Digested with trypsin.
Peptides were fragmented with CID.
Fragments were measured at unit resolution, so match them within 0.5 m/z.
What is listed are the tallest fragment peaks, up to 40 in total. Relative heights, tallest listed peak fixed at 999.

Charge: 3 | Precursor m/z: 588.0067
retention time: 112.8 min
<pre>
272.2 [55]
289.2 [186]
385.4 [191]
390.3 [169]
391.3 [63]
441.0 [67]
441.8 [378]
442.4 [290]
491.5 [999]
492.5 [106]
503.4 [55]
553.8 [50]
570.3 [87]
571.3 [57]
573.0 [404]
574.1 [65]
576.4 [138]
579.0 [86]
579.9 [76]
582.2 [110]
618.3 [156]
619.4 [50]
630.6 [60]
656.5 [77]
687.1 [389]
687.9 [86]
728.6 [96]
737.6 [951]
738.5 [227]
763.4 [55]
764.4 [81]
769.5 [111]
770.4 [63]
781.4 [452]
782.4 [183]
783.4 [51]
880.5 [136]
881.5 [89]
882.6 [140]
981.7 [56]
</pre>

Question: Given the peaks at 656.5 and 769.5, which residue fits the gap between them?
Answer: The interval measures 113.0 and matches leucine or isoleucine (L/I), residue mass 113.1.

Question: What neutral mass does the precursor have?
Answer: 1760.998 Da, from (m/z − 1.00728) × 3.

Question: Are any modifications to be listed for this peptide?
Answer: Yes (a TMT 6/10/11-plex tag on the N-terminus).

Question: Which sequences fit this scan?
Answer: [TMT6plex]-GAQGILLVYDITNR, confident, 99%

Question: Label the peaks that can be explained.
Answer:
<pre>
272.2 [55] ?
289.2 [186] y2+
385.4 [191] b6++
390.3 [169] y3+
391.3 [63] ?
441.0 [67] y7++
441.8 [378] b7++
442.4 [290] ?
491.5 [999] b8++
492.5 [106] ?
503.4 [55] y4+
553.8 [50] y9++
570.3 [87] ?
571.3 [57] ?
573.0 [404] b9++
574.1 [65] ?
576.4 [138] ?
579.0 [86] ?
579.9 [76] ?
582.2 [110] precursor-H2O+++
618.3 [156] y5+
619.4 [50] y5+ iso1
630.6 [60] ?
656.5 [77] b5+
687.1 [389] b11++
687.9 [86] ?
728.6 [96] b12-H2O++
737.6 [951] b12++
738.5 [227] ?
763.4 [55] y6-H2O+
764.4 [81] y6-NH3+
769.5 [111] b6+
770.4 [63] b6+ iso1
781.4 [452] y6+
782.4 [183] y6+ iso1
783.4 [51] ?
880.5 [136] y7+
881.5 [89] y7+ iso1
882.6 [140] b7+
981.7 [56] b8+
</pre>

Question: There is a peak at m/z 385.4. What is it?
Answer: mz=385.4; ion=b6++; description=the first 6 residues (GAQGIL), charge 2+

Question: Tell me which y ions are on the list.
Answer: y2, y3, y4, y5, y6, y7 and y9.

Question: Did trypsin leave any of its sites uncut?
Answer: Zero missed sites.